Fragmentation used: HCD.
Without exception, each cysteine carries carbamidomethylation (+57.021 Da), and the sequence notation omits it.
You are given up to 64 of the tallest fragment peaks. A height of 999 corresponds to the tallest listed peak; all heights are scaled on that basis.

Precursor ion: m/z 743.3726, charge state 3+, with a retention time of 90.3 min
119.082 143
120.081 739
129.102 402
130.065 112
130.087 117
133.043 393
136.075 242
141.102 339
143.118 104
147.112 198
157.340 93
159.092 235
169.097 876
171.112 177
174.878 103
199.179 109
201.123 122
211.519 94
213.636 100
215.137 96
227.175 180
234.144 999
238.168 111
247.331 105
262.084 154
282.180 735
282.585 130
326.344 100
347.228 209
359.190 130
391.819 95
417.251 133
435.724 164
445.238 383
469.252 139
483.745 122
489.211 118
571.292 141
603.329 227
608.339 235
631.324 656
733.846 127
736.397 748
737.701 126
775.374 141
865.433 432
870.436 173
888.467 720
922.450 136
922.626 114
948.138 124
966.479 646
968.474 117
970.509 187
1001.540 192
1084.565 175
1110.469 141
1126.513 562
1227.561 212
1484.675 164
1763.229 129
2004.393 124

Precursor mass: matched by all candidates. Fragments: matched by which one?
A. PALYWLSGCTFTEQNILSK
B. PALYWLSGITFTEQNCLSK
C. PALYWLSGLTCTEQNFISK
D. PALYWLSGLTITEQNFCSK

Result: C, PALYWLSGLTCTEQNFISK. Matched b and y fragment ions: 9 for A, 12 for B, 17 for C and 11 for D.

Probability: 99%
Peak labels: 147.11 y1 | 234.14 y2 | 347.23 y3 | 608.34 y5 | 736.40 y6 | 865.43 y7 | 966.48 y8 | 483.75 y8++ | 1126.51 y9 | 1227.56 y10 | 1484.68 y13 | 169.10 b2 | 282.18 b3 | 445.24 b4 | 631.32 b5 | 888.47 b8 | 1001.54 b9 | 129.10 y1-H2O | 130.09 y1-NH3 | 733.85 y13-H2O++ | 870.44 b8-H2O | 1084.57 b10-H2O | 141.10 a2 | 603.33 a5 | 737.70 p-NH3+++ | 143.12 internal-GL-CO | 171.11 internal-GL | 201.12 internal-LS | 215.14 internal-LT | 262.08 internal-TC | 359.19 internal-SGLT | 120.08 imm F | 133.04 imm C(cam) | 136.08 imm Y | 159.09 imm W